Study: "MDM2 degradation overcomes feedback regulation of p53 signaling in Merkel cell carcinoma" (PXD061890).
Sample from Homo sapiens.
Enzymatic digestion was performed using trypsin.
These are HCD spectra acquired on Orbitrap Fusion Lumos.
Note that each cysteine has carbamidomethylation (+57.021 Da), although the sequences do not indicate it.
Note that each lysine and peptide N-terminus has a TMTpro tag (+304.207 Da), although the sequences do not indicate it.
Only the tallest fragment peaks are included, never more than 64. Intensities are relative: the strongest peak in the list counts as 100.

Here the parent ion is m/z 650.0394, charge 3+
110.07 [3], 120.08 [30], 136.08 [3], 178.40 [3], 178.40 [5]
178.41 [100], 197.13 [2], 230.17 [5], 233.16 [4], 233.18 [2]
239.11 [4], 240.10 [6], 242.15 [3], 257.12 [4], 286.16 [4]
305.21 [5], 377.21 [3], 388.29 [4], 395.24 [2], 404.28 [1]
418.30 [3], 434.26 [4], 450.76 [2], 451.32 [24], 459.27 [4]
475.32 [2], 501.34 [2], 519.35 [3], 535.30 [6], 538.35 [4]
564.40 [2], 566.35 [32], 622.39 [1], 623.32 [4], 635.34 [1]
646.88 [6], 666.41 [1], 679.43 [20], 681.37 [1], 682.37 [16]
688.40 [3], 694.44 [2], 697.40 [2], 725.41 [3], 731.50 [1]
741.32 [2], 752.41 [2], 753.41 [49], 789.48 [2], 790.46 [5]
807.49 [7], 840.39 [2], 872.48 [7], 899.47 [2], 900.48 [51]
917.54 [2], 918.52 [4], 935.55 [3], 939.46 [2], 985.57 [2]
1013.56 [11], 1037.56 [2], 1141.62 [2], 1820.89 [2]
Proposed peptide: ETFAFIQQLDK (confident)
Elemental formula: C78[13C]14H144N16[15N]4O25; Monoisotopic mass: 1947.0963 Da; Precursor error: +0.1 ppm; Intensity explained: 60%; Bonds covered: 10 of 10; From protein: Nesprin-2 (SYNE2, Q8WXH0); Location: 6019-6029; Taxon: Homo sapiens
Identified fragments:
451.32 y1
566.35 y2
679.43 y3
807.49 y4
935.55 y5
434.26 b1
535.30 b2
682.37 b3
753.41 b4
900.48 b5
1013.56 b6
1141.62 b7
789.48 y4-H2O
790.46 y4-NH3
395.24 y4-H2O 2+
917.54 y5-H2O
918.52 y5-NH3
459.27 y5-H2O 2+
725.41 a4
872.48 a5
985.57 a6
242.15 internal IQ
257.12 internal QQ
120.08 imm F
305.21 tag ion